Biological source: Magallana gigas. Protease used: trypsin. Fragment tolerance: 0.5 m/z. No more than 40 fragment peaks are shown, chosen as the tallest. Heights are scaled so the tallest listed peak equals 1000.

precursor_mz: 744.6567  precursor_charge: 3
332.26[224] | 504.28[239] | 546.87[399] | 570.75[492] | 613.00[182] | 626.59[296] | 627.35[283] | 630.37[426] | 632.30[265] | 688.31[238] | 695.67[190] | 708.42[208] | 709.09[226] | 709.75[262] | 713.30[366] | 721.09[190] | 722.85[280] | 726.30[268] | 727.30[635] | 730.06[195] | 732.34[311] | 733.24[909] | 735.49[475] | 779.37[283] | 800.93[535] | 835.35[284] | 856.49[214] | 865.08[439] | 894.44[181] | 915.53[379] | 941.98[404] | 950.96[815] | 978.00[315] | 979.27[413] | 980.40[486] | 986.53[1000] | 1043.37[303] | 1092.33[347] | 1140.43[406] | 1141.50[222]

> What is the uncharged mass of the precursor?
2230.948 Da, i.e. (m/z − 1.00728) × 3.

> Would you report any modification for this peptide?
Yes, namely carbamidomethylation on C3 and carbamidomethylation on C11.

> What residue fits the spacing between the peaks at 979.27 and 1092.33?
That is a gap of 113.06, so it matches leucine or isoleucine (L/I) (residue mass 113.08).

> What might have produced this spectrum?
HYC(+57.02)GPGYSGIC(+57.02)SNFQTAANK (prob. 99%)

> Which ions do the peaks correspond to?
332.26 (y3+) | 504.28 (y5+) | 546.87 (b10++) | 570.75 (y10++) | 626.59 (b11++) | 632.30 (y6+) | 727.30 (b13++) | 779.37 (y7+) | 800.93 (b14++) | 835.35 (b7+) | 865.08 (b15++) | 915.53 (b16++) | 941.98 (b17-H2O++) | 950.96 (b17++) | 979.27 (b9+) | 980.40 (y9+) | 986.53 (b18++) | 1043.37 (b19++) | 1092.33 (b10+) | 1140.43 (y10+) | 1141.50 (y10+ 13C)